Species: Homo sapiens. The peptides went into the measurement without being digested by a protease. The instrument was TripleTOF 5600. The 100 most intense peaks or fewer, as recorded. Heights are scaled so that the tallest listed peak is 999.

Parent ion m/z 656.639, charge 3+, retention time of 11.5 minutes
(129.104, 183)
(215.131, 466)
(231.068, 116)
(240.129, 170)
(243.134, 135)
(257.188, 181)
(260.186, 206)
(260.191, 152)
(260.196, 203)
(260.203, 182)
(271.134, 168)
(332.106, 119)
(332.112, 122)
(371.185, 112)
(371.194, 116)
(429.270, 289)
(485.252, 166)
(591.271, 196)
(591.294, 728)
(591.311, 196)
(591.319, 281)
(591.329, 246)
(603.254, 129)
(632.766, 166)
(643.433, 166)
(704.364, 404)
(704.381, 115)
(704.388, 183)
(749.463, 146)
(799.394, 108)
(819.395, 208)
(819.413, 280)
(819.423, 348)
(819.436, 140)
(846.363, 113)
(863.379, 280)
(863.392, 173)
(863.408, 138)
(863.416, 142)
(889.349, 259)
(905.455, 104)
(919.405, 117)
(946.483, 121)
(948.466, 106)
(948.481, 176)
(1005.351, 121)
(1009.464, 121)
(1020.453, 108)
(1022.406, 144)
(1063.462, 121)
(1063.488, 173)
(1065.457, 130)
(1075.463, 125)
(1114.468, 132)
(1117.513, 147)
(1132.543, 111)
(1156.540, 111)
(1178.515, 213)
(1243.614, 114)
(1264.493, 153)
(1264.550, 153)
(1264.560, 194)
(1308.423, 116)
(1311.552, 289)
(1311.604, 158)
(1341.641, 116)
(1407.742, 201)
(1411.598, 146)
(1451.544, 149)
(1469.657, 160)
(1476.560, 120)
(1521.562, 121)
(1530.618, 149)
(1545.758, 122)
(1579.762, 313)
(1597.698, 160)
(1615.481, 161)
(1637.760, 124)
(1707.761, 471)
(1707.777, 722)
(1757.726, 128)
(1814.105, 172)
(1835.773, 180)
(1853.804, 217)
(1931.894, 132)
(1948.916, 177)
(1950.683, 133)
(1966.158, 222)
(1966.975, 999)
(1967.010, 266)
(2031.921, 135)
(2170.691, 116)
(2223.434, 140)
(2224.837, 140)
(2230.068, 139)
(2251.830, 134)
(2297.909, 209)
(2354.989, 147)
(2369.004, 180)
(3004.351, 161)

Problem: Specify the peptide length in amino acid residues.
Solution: 16 residues long.

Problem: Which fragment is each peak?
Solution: 591.294 = y5, 1707.777 = y14-H2O, 215.131 = a2, 1579.762 = y13-H2O, 819.413 = y7, 1178.515 = y10, 260.196 = y2, 129.104 = y1-H2O, 1063.488 = y9, 863.392 = y14++, 632.766 = b10++, 1597.698 = y13, 1469.657 = y12, 1264.550 = b10, 243.134 = b2, 332.106 = internal-SED, 919.405 = y15-NH3++, 371.194 = b3, 704.381 = y6, 846.363 = b14-NH3++, 799.394 = y13++, 1020.453 = b8, 948.466 = y8, 905.455 = b7

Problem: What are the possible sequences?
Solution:
#1 LEQQKYDDEDISEDIK - 99%

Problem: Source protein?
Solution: V-type proton ATPase subunit H (ATP6V1H, Q9UI12), residues 321 to 336.

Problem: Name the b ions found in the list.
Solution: b2, b3, b7, b8 and b10.

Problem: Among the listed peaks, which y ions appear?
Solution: y2, y5, y6, y7, y8, y9, y10, y12, y13 and y14.